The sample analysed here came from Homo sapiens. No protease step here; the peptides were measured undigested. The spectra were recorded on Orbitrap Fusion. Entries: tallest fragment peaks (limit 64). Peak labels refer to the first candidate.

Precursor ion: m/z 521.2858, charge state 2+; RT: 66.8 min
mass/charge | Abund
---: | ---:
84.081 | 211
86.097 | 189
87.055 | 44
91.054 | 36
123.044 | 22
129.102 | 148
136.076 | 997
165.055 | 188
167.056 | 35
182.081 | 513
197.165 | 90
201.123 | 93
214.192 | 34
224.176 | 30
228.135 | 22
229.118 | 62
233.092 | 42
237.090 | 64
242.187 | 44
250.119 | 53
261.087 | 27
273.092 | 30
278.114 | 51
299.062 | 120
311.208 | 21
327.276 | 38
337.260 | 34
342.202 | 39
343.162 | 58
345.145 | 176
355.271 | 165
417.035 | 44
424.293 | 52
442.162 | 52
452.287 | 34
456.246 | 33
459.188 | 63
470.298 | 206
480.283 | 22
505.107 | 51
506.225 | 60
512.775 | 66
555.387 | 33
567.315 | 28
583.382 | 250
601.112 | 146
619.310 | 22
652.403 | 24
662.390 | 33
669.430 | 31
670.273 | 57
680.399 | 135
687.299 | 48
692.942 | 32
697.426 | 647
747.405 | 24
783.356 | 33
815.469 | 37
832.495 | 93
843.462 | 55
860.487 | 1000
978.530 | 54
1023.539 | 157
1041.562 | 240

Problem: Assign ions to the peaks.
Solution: 84.081 immonium K-NH3 | 86.097 immonium L/I | 87.055 immonium N | 136.076 immonium Y | 182.081 y1 | 201.123 int. ID-CO | 214.192 a2 | 224.176 b2-H2O | 228.135 int. IN | 229.118 int. ID | 242.187 b2 | 250.119 int. NY-CO | 278.114 int. NY | 327.276 a3 | 337.260 b3-H2O | 342.202 int. IID | 343.162 int. DIN | 345.145 y2 | 355.271 b3 | 442.162 y3-NH3 | 452.287 b4-H2O | 456.246 int. IDIN | 459.188 y3 | 470.298 b4 | 506.225 int. DINY | 512.775 parent-NH3++ | 555.387 a5 | 583.382 b5 | 669.430 a6 | 670.273 y5-NH3 | 680.399 b6-NH3 | 687.299 y5 | 697.426 b6 | 783.356 y6-NH3 | 832.495 a7 | 843.462 b7-NH3 | 860.487 b7 | 1041.562 parent

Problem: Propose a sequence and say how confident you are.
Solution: KIIDINYY (99%)

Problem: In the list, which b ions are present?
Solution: b2, b3, b4, b5, b6 and b7.

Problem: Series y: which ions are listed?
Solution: y1, y2, y3 and y5.

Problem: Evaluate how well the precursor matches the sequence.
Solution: Calculated m/z: 521.2844; error: +2.7 ppm.

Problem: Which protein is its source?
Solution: Ribonucleoside-diphosphate reductase large subunit (RRM1, P23921), residues 479 to 486.